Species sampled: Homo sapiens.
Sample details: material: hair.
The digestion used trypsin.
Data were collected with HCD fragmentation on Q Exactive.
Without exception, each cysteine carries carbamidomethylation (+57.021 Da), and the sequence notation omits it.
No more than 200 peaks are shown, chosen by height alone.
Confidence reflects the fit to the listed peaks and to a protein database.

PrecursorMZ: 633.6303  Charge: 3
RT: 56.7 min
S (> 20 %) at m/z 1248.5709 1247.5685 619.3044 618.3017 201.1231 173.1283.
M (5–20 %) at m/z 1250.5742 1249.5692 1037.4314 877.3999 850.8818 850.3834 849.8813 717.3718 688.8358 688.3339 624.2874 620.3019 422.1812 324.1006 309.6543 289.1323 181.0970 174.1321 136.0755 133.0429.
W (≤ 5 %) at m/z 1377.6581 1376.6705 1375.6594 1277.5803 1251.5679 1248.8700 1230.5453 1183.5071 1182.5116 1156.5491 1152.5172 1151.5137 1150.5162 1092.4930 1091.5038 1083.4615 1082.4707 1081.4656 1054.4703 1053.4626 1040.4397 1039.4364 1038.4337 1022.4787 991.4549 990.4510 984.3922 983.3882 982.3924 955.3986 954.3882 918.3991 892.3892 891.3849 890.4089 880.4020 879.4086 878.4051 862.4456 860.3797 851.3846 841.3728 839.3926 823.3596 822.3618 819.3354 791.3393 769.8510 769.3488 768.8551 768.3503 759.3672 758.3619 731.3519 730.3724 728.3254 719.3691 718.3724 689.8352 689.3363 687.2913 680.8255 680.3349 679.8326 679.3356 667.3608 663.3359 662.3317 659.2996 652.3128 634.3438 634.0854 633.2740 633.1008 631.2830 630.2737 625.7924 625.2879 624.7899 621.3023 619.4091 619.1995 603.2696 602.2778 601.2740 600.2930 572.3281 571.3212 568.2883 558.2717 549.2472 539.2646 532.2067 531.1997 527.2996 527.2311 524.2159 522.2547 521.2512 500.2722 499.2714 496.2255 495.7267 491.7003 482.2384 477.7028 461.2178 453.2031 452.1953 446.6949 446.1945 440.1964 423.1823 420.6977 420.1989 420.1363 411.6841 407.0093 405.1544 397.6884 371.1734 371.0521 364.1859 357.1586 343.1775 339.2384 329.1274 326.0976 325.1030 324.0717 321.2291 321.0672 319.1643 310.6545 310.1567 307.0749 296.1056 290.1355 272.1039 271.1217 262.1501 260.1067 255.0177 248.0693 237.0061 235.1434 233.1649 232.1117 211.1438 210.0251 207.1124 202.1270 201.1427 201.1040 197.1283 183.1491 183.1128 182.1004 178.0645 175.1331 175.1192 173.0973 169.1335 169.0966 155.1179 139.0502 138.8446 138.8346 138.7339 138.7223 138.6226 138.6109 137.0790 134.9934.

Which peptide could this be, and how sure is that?
TVYCKPICCVPVCSR
Match confidence: 99%

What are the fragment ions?
175.1192 y1; 262.1501 y2; 422.1812 y3; 521.2512 y4; 618.3017 y5; 309.6543 y5++; 717.3718 y6; 877.3999 y7; 1037.4314 y8; 1150.5162 y9; 1247.5685 y10; 624.2874 y10++; 1375.6594 y11; 688.3339 y11++; 768.3503 y12++; 849.8813 y13++; 201.1231 b2; 364.1859 b3; 524.2159 b4; 652.3128 b5; 862.4456 b7; 1022.4787 b8; 1182.5116 b9; 405.1544 y3-NH3; 600.2930 y5-H2O; 601.2740 y5-NH3; 860.3797 y7-NH3; 1230.5453 y10-NH3; 679.3356 y11-H2O++; 841.3728 y13-NH3++; 890.4089 y14-H2O++; 183.1128 b2-H2O; 731.3519 b6-H2O; 173.1283 a2; 496.2255 a4; 169.1335 int VP-CO; 183.1491 int PI-CO; 197.1283 int VP; 211.1438 int PI; 232.1117 int CV-CO; 248.0693 int CS; 260.1067 int CV; 289.1323 int CK; 296.1056 int YC-CO; 321.0672 int CC; 324.1006 int YC; 339.2384 int KPI; 357.1586 int CVP; 371.1734 int PIC; 420.1363 int CCV; 452.1953 int YCK; 499.2714 int CKPI; 549.2472 int YCKP; 630.2737 int PICCV; 133.0429 imm(C(cam)); 136.0755 imm(Y); 137.0790 imm(Y) iso1; 174.1321 a2 iso1; 175.1331 a2 iso2; 202.1270 b2 iso1; 290.1355 int CK iso1; 310.1567 y5++ iso1; 325.1030 int YC iso1; 423.1823 y3 iso1; 453.2031 int YCK iso1; 500.2722 int CKPI iso1; 522.2547 y4 iso1; 602.2778 y5-NH3 iso1; 619.3044 y5 iso1; 620.3019 y5 iso2; 621.3023 y5 iso3; 624.7899 y10++ iso1; 625.2879 y10++ iso2; 625.7924 y10++ iso3; 631.2830 int PICCV iso1; 679.8326 y11-H2O++ iso1; 680.3349 y11-H2O++ iso2; 688.8358 y11++ iso1; 689.3363 y11++ iso2; 689.8352 y11++ iso3; 718.3724 y6 iso1; 719.3691 y6 iso2; 768.8551 y12++ iso1; 850.3834 y13++ iso1; 850.8818 y13++ iso2; 851.3846 y13++ iso3; 878.4051 y7 iso1; 879.4086 y7 iso2; 1038.4337 y8 iso1; 1039.4364 y8 iso2; 1040.4397 y8 iso3; 1151.5137 y9 iso1; 1152.5172 y9 iso2; 1183.5071 b9 iso1; 1248.5709 y10 iso1; 1249.5692 y10 iso2; 1250.5742 y10 iso3; 1376.6705 y11 iso1

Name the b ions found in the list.
b2, b3, b4, b5, b7, b8 and b9.